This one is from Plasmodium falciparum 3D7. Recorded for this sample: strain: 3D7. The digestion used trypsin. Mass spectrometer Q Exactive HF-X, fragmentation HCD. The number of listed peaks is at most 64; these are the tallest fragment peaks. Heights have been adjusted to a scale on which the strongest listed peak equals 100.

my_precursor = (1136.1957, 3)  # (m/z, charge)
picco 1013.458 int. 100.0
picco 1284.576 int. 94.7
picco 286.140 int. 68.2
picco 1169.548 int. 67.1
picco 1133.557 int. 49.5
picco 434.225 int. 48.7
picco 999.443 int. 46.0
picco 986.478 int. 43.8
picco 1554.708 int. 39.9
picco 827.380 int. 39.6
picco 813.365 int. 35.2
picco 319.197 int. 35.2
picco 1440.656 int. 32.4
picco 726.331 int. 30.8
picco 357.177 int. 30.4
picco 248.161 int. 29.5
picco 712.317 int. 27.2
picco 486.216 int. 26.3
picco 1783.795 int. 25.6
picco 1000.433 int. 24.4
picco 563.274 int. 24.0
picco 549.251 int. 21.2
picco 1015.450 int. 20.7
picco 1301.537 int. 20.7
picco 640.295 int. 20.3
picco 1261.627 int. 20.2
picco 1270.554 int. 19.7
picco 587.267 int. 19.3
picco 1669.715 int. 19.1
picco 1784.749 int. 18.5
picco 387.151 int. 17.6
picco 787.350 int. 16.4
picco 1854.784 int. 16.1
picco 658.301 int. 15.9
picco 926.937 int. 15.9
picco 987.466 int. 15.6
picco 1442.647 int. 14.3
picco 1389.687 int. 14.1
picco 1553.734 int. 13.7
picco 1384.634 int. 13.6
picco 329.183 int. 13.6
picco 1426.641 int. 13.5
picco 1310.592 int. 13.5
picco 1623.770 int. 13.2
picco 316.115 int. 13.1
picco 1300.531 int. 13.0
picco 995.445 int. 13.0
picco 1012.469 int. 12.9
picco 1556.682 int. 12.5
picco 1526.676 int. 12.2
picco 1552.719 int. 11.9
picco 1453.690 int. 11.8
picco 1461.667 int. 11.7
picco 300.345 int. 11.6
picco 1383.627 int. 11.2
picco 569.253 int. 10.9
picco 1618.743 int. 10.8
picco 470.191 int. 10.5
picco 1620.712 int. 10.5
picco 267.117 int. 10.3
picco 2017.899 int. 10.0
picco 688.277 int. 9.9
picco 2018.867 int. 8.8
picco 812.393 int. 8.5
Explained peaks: no ion series assigned
Best match: none found